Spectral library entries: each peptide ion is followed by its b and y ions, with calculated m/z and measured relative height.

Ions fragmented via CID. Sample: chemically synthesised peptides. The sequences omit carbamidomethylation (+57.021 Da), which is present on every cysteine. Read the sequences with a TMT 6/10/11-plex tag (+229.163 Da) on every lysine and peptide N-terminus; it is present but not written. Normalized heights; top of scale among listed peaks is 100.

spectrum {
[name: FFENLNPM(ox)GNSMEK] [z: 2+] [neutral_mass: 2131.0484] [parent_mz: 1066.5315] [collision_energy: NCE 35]
MZ;intensity (%);assignment
376.276;13;y1
377.239;9;b1
505.318;5;y2
524.307;8;b2
569.775;1;y8++
626.797;1;y9++
636.359;6;y3
653.350;24;b3
723.391;11;y4
740.360;2;y11++
767.393;27;b4
837.434;7;y5
880.477;41;b5
894.455;18;y6
994.520;100;b6
1041.491;4;y7
1091.572;4;b7
1138.543;49;y8
1238.608;4;b8
1252.586;20;y9
1295.629;2;b9
1365.670;5;y10
1409.672;3;b10
1479.713;11;y11
1496.704;1;b11
1608.756;3;y12
1627.745;2;b12
1755.824;4;y13
1756.787;9;b13
}

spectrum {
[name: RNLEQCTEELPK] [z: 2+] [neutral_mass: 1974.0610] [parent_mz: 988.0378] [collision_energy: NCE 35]
MZ;intensity (%);assignment
376.276;18;y1
386.271;5;b1
473.328;100;y2
500.314;2;b2
586.413;29;y3
613.398;6;b3
617.321;2;y8++
630.814;6;b8++
681.842;3;y9++
695.335;10;b9++
715.455;21;y4
738.384;1;y10++
742.441;32;b4
751.877;8;b10++
800.404;7;b11++
844.498;5;y5
870.500;7;b5
945.545;8;y6
1030.530;1;b6
1105.576;6;y7
1131.578;2;b7
1233.635;21;y8
1260.620;24;b8
1362.677;6;y9
1389.663;60;b9
1475.761;14;y10
1502.747;82;b10
1589.804;8;y11
1599.800;3;b11
}

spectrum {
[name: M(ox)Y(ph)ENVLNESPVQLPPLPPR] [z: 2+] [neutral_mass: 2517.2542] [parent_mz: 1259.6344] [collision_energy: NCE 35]
MZ;intensity (%);assignment
369.224;14;y3
377.206;1;b1
579.361;4;y5
620.235;1;b2
676.414;100;y6
749.278;4;b3
789.498;17;y7
863.321;5;b4
885.499;6;y16++
917.557;16;y8
962.389;14;b5
1016.625;4;y9
1071.535;3;y18++
1075.473;15;b6
1113.678;46;y10
1189.516;15;b7
1200.710;49;y11
1318.559;22;b8
1329.753;16;y12
1405.591;7;b9
1443.795;30;y13
1502.644;1;b10
1556.880;26;y14
1601.712;7;b11
1655.948;7;y15
1729.771;8;b12
1769.991;8;y16
1842.855;37;b13
1899.033;3;y17
}

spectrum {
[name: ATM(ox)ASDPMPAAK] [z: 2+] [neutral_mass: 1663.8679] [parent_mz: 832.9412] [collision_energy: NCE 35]
MZ;intensity (%);assignment
301.207;4;b1
376.276;10;y1
402.255;5;b2
447.313;8;y2
518.350;1;y3
549.290;4;b3
615.403;46;y4
620.328;3;b4
707.360;5;b5
746.443;3;y5
822.386;38;b6
843.496;100;y6
958.523;6;y7
1045.555;7;y8
1050.480;12;b8
1116.592;5;y9
1218.570;2;b10
1263.627;1;y10
1289.607;3;b11
1364.675;2;y11
}

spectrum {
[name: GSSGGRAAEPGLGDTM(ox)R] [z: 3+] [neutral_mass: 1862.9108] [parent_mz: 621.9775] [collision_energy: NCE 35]
MZ;intensity (%);assignment
366.204;10;b6++
423.202;40;y3
501.762;100;b9++
595.250;20;y5
721.365;90;b14++
862.409;30;y8
}

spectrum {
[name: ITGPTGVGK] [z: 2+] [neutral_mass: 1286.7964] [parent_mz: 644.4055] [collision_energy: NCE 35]
MZ;intensity (%);assignment
343.254;46;b1
376.276;16;y1
394.247;3;y6++
433.297;44;y2
444.302;29;b2
473.282;4;y8++
501.323;27;b3
532.366;10;y3
589.387;26;y4
598.376;3;b4
690.435;6;y5
699.424;10;b5
756.445;12;b6
787.488;41;y6
844.509;53;y7
855.514;20;b7
912.535;8;b8
945.557;100;y8
}

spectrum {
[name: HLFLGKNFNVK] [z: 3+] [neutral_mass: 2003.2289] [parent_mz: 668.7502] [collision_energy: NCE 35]
MZ;intensity (%);assignment
367.229;29;b1
376.276;31;y1
475.344;12;y2
480.313;23;b2
577.876;29;b6++
589.387;21;y3
604.382;19;y6++
627.382;22;b3
632.893;57;y7++
634.898;19;b7++
689.435;34;y8++
708.432;18;b8++
736.456;14;y4
740.466;14;b4
762.969;87;y9++
765.453;32;b9++
797.487;4;b5
814.987;19;b10++
819.511;100;y10++
850.498;14;y5
1264.778;4;y7
}

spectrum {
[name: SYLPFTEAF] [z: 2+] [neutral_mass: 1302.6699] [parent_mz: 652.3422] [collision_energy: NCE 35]
MZ;intensity (%);assignment
237.123;21;y2
467.214;14;y4
593.350;100;b3
711.335;71;y6
837.471;36;b5
938.518;21;b6
1067.561;57;b7
1138.598;14;b8
}

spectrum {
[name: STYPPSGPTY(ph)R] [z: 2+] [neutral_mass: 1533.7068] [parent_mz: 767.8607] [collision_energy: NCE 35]
MZ;intensity (%);assignment
317.202;6;b1
418.250;19;b2
477.708;1;y8++
519.196;2;y3
581.313;75;b3
616.249;5;y4
673.271;11;y5
678.366;5;b4
760.303;11;y6
857.355;15;y7
862.451;8;b6
919.472;8;b7
954.408;100;y8
1117.471;11;y9
1218.519;7;y10
1360.602;4;b10
}

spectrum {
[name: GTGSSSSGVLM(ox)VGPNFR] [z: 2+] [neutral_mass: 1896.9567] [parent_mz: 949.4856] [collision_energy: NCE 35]
MZ;intensity (%);assignment
590.305;100;y5
689.373;50;y6
793.389;100;b7
850.410;50;b8
1062.563;100;b10
1308.667;50;b12
}

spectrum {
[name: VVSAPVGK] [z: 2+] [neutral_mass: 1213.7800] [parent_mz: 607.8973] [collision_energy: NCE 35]
MZ;intensity (%);assignment
329.239;37;b1
376.276;17;y1
428.307;30;b2
433.297;22;y2
515.339;32;b3
532.366;5;y3
586.376;96;b4
629.418;100;y4
683.429;4;b5
700.456;20;y5
782.497;10;b6
787.488;49;y6
839.519;6;b7
886.556;59;y7
}

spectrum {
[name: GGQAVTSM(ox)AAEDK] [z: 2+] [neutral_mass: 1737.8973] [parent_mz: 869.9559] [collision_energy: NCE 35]
MZ;intensity (%);assignment
287.192;5;b1
344.213;7;b2
376.276;100;y1
472.272;20;b3
491.303;27;y2
543.309;30;b4
598.805;9;y9++
620.345;16;y3
634.324;20;y10++
642.377;55;b5
691.382;16;y4
743.425;25;b6
762.419;20;y5
830.457;39;b7
909.455;5;y6
977.492;7;b8
996.487;14;y7
1048.529;7;b9
1097.535;32;y8
1119.567;9;b10
1196.603;9;y9
1248.609;16;b11
1267.640;7;y10
1363.636;64;b12
1452.720;5;y12
}

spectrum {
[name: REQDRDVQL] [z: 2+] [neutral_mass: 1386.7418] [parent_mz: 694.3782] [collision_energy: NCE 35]
MZ;intensity (%);assignment
379.703;6;b4++
386.271;10;b1
437.225;13;y7++
457.754;16;b5++
515.314;100;b2
564.802;10;b7++
628.831;76;b8++
630.357;93;y5
643.372;4;b3
745.384;3;y6
758.399;82;b4
873.442;9;y7
914.501;3;b5
1002.485;10;y8
}

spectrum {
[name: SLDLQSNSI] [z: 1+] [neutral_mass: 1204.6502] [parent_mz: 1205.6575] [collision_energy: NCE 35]
MZ;intensity (%);assignment
430.286;8;b2
545.313;100;b3
658.397;35;b4
786.456;76;b5
873.488;29;b6
987.531;51;b7
1074.563;49;b8
}